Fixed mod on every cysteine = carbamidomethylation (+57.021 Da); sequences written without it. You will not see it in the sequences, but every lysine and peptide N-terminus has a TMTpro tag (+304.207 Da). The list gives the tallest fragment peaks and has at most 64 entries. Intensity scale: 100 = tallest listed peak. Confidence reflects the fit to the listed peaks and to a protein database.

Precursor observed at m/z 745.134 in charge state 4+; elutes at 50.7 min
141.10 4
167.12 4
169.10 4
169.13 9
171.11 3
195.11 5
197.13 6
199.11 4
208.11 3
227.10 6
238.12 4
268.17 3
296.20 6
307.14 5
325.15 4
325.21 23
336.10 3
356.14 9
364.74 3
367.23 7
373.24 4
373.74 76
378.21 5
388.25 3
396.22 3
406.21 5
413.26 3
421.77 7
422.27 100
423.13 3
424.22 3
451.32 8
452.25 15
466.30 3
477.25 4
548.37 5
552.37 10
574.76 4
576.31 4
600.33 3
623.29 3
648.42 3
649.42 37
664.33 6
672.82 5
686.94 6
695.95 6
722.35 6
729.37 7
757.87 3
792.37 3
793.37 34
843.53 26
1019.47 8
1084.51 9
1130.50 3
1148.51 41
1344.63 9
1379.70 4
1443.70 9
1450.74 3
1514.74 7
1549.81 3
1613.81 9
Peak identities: 451.32 y1 +K; 552.37 y2 +T; 649.42 y3 +P; 325.21 y3++; 373.74 y4++ +P; 843.53 y5 +P; 422.27 y5++; 452.25 b1 +M[Oxidation]; 664.33 b3 +PD; 793.37 b4 +E; 1019.47 b6 +PE; 1148.51 b7 +E; 1344.63 b9 +PV; 1443.70 b10 +V; 1514.74 b11 +A; 1613.81 b12 +V; 364.74 y4-H2O++; 413.26 y5-H2O++; 600.33 b3-CH4SO; 729.37 b4-CH4SO; 1084.51 b7-CH4SO; 1130.50 b7-H2O; 1379.70 b10-CH4SO; 1450.74 b11-CH4SO; 1549.81 b12-CH4SO; 141.10 PA-CO internal; 167.12 PP-CO internal; 169.10 PA internal; 169.13 PV-CO internal; 171.11 VA internal; 195.11 PP internal; 197.13 PV internal; 199.11 PT internal; 227.10 EP internal; 268.17 PAV internal; 296.20 PVV internal; 336.10 S[Phospho]PA internal; 356.14 EPE internal; 367.23 PVVA internal; 423.13 SS[Phospho]PA internal; 466.30 PVVAV internal
Candidates, best first:
1. M[Oxidation]PDEPEEPVVAVSS[Phospho]PAVPPPTK (85%)
2. M[Oxidation]PDEPEEPVVAVS[Phospho]SPAVPPPTK (15%)
The site of the modification is ambiguous.
Chemical formula: C117[13C]14H212N25[15N]4O44PS; Calculated monoisotopic mass: 2976.5052 Da; Intensity explained: 85%; Bonds covered: 14 of 21; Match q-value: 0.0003; Source protein: Bromodomain-containing protein 4 (BRD4, O60885); Species: Homo sapiens; Observed mass: 2976.507 Da; Order not fixed by the main ion series: P2-D3, P5-E6, P8-V9, S13-V17

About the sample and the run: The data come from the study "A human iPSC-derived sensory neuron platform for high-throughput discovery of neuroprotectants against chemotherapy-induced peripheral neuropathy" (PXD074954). The analysed material came from Homo sapiens. Experimental condition: run type: fraction series; extract: Fe-NTA phosphopeptide enrichment; fraction: 9. Digestion of the proteins employed trypsin. The fragmentation method was HCD, and the measurements were made on Orbitrap Ascend.